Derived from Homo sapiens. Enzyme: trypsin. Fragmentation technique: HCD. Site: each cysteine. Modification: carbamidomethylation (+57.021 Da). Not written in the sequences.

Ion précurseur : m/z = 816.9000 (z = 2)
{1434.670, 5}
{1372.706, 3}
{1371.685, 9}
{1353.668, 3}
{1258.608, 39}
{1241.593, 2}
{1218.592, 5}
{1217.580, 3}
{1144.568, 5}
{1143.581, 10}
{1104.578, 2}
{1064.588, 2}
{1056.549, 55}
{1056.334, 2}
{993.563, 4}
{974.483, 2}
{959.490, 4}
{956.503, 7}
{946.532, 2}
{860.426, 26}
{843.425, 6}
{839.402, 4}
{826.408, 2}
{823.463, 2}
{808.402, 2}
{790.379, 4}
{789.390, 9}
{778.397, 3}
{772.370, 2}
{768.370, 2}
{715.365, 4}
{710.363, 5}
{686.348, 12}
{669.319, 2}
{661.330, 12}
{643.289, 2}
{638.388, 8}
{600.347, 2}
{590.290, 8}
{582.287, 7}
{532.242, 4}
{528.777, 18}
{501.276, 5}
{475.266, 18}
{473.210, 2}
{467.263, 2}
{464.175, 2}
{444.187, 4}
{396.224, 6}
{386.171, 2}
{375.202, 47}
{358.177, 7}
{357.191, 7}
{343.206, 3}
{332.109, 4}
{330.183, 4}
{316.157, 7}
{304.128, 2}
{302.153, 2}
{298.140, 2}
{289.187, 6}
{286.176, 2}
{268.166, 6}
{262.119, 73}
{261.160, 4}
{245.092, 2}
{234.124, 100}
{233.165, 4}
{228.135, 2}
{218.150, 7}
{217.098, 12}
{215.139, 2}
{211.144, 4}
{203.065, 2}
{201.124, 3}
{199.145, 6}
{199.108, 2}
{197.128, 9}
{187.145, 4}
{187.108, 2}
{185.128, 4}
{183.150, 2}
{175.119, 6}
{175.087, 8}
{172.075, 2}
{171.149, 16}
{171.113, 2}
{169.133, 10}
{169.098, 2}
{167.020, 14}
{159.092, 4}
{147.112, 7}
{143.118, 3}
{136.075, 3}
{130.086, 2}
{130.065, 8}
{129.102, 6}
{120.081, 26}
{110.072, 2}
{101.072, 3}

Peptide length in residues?
15 amino acid residues.

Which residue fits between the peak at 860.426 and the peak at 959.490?
Measured gap 99.064 versus residue mass 99.068: a match to valine (V).

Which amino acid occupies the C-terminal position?
Lysine (K)

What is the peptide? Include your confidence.
- NFIN[Deamidated]SPVAQADWAAK (confidence 0.99)

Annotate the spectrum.
147.112 y1 +K, 218.150 y2 +A, 289.187 y3 +A, 475.266 y4 +W, 590.290 y5 +D, 661.330 y6 +A, 789.390 y7 +Q, 860.426 y8 +A, 959.490 y9 +V, 1056.549 y10 +P, 528.777 y10(2+), 1143.581 y11 +S, 1258.608 y12 +N[Deamidated], 1371.685 y13 +I, 686.348 y13(2+), 262.119 b2 +NF, 375.202 b3 +I, 129.102 y1-H2O, 130.086 y1-NH3, 201.124 y2-NH3, 1353.668 y13-H2O, 245.092 b2-NH3, 357.191 b3-H2O, 358.177 b3-NH3, 826.408 b8-H2O, 234.124 a2, 143.118 int VA-CO, 169.133 int PV-CO, 171.113 int VA, 197.128 int PV, 203.065 int N[Deamidated]S, 233.165 int FI-CO, 261.160 int FI, 268.166 int PVA, 396.224 int PVAQ, 444.187 int ADWA, 467.263 int PVAQA, 582.287 int PVAQAD, 101.072 immonium Q, 120.081 immonium F, 159.092 immonium W

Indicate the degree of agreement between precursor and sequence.
The calculated m/z is 816.9045, so the error is -5.5 ppm.

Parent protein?
Myosin-11 (MYH11, P35749), residues 19 to 33.

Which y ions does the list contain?
y1, y2, y3, y4, y5, y6, y7, y8, y9, y10, y11, y12 and y13.